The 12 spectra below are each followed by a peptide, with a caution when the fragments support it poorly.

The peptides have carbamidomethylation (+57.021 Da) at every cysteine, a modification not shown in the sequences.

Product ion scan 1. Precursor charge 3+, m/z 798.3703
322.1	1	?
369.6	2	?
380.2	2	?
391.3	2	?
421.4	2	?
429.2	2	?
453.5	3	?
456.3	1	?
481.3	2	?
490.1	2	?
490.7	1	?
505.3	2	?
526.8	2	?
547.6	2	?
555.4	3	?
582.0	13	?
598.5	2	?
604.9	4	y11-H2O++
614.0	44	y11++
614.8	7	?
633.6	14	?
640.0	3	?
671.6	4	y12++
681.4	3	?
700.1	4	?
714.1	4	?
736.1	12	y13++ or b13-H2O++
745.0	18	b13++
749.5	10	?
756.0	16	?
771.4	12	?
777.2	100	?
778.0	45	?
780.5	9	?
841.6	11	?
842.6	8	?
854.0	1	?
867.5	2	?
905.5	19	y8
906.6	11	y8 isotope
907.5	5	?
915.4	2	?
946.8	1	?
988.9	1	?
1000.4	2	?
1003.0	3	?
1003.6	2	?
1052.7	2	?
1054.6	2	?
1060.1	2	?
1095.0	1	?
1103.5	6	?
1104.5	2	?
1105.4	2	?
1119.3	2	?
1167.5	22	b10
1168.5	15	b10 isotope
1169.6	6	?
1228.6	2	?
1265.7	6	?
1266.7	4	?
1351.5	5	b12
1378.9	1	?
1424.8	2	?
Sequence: RAAYLNM(ox)SEDPSHPSM(ox)ALNTR [30%]

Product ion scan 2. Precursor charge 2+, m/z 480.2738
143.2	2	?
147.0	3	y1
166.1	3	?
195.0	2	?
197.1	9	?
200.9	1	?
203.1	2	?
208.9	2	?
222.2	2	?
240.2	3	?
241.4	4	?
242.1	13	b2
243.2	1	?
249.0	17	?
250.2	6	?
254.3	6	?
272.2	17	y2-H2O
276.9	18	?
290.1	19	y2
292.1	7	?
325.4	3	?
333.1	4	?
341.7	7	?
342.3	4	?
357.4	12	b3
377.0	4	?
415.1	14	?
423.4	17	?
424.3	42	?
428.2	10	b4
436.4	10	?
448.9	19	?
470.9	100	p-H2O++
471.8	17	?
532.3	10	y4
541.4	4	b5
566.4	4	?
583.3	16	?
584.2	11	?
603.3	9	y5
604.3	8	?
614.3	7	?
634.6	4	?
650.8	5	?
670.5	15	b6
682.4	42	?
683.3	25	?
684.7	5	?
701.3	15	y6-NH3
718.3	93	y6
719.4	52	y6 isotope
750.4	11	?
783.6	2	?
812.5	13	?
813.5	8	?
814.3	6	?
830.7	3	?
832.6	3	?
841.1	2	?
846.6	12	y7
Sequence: LKDAIEE(me)K [90%]
Modified residues: methylation on E7 | Formula: C42H74N10O15 | Protein: Unconventional myosin-Ib (MYO1B, O43795) | Position in protein: 979-986

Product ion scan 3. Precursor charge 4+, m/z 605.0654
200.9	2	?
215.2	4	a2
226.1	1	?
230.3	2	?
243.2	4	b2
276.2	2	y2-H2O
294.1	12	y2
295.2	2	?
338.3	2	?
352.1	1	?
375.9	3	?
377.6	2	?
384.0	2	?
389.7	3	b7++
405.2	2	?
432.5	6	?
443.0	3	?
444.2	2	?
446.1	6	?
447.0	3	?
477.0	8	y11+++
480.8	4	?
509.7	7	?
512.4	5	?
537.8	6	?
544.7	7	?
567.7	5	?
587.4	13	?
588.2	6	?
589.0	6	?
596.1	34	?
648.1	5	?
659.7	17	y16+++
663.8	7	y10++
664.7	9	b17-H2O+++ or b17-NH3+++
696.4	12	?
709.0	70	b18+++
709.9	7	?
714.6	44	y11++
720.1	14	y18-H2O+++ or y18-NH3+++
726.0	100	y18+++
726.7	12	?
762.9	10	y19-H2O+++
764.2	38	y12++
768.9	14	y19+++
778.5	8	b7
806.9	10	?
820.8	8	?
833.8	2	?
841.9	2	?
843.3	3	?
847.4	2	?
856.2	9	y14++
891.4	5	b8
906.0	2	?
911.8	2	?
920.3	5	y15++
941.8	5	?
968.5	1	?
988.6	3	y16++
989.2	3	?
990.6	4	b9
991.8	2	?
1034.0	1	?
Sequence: LEAQHQALVTLW(kyn)HQLHVDM(ox)K [85%]
Modified residues: oxidation to kynurenine on W12 and oxidation on M19 | Formula: C107H169N31O31S | Protein: Plectin (PLEC, Q15149) | Position in protein: 1009-1028

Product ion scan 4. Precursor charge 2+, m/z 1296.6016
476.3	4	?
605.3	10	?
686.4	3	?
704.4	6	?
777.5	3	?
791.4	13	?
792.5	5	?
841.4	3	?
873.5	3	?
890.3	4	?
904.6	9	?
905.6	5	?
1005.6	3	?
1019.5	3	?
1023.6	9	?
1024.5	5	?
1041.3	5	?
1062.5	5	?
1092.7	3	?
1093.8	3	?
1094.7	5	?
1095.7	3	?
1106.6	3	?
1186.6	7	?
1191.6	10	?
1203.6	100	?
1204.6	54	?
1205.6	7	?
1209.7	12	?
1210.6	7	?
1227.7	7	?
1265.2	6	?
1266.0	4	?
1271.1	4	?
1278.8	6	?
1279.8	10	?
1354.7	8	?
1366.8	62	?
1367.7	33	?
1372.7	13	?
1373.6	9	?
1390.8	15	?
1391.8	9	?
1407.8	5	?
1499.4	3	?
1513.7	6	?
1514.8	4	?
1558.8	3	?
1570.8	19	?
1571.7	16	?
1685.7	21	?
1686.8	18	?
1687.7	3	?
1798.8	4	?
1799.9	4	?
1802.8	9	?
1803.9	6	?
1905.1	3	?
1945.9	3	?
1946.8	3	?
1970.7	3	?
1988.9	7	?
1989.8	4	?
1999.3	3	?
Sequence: none found

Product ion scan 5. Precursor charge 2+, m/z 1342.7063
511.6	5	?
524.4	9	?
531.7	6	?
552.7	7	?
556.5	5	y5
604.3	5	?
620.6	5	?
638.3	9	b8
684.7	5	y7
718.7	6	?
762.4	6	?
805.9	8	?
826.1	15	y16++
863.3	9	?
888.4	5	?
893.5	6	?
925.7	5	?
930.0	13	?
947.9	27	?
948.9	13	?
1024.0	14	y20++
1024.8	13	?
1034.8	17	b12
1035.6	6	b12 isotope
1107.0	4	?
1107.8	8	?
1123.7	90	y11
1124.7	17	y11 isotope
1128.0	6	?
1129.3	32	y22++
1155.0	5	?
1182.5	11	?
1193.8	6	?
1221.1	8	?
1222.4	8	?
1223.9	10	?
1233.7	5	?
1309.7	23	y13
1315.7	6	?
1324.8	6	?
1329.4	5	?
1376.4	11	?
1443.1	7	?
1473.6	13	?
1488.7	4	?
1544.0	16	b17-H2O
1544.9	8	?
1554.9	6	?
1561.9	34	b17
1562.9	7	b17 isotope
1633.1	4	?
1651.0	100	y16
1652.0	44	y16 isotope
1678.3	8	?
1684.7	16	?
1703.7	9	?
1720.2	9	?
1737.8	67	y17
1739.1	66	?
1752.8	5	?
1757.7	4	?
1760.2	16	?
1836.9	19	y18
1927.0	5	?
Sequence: GGGAGQPLPLVSPPFSVPVQN(deam)GAQPPSK [85%] or GGGAGQPLPLVSPPFSVPVQ(deam)NGAQPPSK [5%]
Same sequence; the site is what is uncertain.
Modified residues: deamidation on N21 | Formula: C121H190N32O37 | Protein: Protein capicua homolog (CIC, Q96RK0) | Position in protein: 1844-1871

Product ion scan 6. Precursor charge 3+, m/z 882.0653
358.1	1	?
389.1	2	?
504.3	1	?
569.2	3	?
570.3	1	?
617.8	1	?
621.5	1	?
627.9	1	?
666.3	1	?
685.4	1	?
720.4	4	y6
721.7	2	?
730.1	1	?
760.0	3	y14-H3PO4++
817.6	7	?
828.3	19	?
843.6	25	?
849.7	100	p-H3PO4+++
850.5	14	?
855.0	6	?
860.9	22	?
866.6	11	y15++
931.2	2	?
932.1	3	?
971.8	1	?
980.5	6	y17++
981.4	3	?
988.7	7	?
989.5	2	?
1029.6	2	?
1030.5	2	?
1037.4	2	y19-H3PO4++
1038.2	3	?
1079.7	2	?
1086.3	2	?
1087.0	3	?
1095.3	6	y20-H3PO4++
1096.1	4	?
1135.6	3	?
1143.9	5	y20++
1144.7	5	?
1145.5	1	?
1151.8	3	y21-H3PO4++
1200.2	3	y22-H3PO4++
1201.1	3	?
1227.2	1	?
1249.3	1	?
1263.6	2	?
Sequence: M(ox)PIDLVIDDREGGSKS(ph)DSEDITR [50%] or M(ox)PIDLVIDDREGGS(ph)KSDSEDITR [40%]
Same sequence; the site is what is uncertain.
Protein: Homeobox protein Meis1 (MEIS1, O00470) | Position in protein: 181-203

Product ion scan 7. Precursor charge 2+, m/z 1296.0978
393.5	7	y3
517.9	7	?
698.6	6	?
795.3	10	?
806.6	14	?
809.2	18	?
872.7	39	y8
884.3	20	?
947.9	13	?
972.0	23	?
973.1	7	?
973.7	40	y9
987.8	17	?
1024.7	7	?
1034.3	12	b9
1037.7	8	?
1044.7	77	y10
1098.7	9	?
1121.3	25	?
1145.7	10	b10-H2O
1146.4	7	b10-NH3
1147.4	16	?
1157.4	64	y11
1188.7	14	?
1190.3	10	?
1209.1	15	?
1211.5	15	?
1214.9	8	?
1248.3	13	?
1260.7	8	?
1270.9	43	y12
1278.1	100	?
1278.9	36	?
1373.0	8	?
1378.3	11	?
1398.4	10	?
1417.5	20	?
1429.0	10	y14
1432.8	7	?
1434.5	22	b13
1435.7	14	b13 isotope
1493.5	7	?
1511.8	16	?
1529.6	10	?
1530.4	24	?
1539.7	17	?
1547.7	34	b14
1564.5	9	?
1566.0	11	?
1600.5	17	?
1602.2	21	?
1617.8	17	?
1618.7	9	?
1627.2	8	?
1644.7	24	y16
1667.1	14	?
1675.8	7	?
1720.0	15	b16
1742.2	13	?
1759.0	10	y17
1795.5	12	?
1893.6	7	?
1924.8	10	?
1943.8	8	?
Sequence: DVTSLDW(ox)NSEGTLLATGSYDGFAR [30%]

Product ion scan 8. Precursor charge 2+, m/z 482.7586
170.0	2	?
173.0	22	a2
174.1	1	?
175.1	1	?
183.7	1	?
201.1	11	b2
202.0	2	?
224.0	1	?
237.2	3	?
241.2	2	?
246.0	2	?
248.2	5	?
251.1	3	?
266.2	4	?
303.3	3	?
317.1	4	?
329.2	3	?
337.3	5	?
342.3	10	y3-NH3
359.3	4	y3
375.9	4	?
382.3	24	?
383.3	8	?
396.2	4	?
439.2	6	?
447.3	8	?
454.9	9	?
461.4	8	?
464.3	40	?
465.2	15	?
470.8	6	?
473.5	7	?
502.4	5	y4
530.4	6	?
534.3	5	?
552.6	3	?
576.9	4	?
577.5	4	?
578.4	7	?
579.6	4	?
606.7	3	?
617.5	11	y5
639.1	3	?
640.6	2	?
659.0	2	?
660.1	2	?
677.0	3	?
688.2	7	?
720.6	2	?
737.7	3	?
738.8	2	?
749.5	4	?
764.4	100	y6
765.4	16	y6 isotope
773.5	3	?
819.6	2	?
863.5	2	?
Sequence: TVFDE(me)AIR [85%]
Modified residues: methylation on E5 | Formula: C43H69N11O14

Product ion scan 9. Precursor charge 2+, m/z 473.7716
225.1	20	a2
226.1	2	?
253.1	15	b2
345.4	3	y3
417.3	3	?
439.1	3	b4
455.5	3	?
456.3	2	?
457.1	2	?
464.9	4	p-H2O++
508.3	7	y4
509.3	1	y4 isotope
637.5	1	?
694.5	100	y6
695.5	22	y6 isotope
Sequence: (+26)-LIGEYGLR [65%]

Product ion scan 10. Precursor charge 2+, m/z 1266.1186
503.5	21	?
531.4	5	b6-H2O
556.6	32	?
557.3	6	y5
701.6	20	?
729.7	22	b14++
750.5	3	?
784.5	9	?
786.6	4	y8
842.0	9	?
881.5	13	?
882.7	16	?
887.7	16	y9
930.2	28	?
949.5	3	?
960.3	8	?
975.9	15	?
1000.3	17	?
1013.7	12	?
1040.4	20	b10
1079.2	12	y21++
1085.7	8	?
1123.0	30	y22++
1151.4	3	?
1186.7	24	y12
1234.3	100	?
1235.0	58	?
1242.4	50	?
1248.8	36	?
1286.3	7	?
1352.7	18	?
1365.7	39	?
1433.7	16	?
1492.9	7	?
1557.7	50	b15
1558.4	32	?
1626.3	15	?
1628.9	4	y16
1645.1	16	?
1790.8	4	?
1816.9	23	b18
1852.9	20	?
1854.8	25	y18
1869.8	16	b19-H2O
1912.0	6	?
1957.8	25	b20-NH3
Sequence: (+26)-SSSSSSQPEHSAM(ox)LVSTAASPSLIK [85%]
Modified residues: an acetaldehyde adduct on the N-terminus and oxidation on M13 | Protein: Lamina-associated polypeptide 2, isoform alpha (TMPO, P42166) | Position in protein: 291-315

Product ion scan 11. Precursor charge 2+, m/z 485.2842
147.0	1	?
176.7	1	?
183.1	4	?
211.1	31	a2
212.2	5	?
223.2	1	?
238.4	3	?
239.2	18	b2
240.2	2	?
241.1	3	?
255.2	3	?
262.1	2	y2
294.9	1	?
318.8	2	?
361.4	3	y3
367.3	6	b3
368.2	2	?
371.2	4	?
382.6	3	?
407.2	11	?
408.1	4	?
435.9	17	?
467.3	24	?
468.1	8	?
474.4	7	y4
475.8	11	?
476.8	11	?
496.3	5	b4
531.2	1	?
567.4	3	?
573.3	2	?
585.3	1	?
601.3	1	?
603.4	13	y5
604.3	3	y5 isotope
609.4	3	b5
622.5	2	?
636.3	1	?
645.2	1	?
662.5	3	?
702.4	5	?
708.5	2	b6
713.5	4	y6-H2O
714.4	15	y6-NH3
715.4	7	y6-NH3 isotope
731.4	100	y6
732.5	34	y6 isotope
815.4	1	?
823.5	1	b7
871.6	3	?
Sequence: (+26)-VIQEIVDK [70%]

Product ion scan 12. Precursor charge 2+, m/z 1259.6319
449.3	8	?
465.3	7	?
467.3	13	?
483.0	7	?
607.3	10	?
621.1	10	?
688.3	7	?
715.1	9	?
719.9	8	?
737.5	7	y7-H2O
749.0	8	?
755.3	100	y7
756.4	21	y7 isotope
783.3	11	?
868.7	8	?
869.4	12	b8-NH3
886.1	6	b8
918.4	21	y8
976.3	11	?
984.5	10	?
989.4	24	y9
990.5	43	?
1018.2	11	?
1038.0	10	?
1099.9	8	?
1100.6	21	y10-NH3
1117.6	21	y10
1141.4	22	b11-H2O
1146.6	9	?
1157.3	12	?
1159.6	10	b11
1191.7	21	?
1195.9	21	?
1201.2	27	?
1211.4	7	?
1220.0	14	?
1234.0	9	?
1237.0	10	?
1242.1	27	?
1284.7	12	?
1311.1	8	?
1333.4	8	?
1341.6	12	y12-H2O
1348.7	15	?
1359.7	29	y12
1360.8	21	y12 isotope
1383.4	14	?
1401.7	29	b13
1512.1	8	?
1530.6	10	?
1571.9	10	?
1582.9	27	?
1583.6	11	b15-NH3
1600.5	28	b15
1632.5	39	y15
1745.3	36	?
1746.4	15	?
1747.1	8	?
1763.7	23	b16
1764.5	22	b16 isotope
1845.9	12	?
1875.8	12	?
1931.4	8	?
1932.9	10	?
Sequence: E(me)EENASVIDSAELQAYPALVVEK [10%] or EE(me)ENASVIDSAELQAYPALVVEK [10%] or EEE(me)NASVIDSAELQAYPALVVEK [10%]
Same sequence; the site is what is uncertain.

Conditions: The sample comes from Homo sapiens. Protease: trypsin. MS2 resolution: low (0.5 m/z tolerance).